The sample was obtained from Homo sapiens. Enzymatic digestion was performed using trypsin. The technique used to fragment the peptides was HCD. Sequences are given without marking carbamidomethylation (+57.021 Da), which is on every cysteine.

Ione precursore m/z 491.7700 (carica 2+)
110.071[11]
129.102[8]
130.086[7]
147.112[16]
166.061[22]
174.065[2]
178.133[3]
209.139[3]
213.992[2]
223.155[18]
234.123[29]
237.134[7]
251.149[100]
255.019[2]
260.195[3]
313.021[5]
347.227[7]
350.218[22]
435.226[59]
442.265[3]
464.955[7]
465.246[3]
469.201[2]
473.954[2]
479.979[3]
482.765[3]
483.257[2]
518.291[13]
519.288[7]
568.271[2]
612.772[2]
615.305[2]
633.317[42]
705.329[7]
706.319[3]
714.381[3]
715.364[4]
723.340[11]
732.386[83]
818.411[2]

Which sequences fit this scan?
LHVN(deam)GNSIK
Conf.: 0.99

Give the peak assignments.
- 110.07: immonium H
- 129.10: y1-18
- 130.09: y1-17
- 147.11: y1
- 209.14: int(HV-28)
- 223.16: a2
- 237.13: int(HV)
- 251.15: b2
- 260.20: y2
- 347.23: y3
- 350.22: b3
- 435.23: y8^2
- 465.25: b4
- 482.77: parent-18^2
- 483.26: parent-17^2
- 518.29: y5
- 615.31: y6-18
- 633.32: y6
- 705.33: b7-18
- 706.32: b7-17
- 714.38: y7-18
- 715.36: y7-17
- 723.34: b7
- 732.39: y7
- 818.41: b8-18

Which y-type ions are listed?
y1, y2, y3, y5, y6, y7 and y8.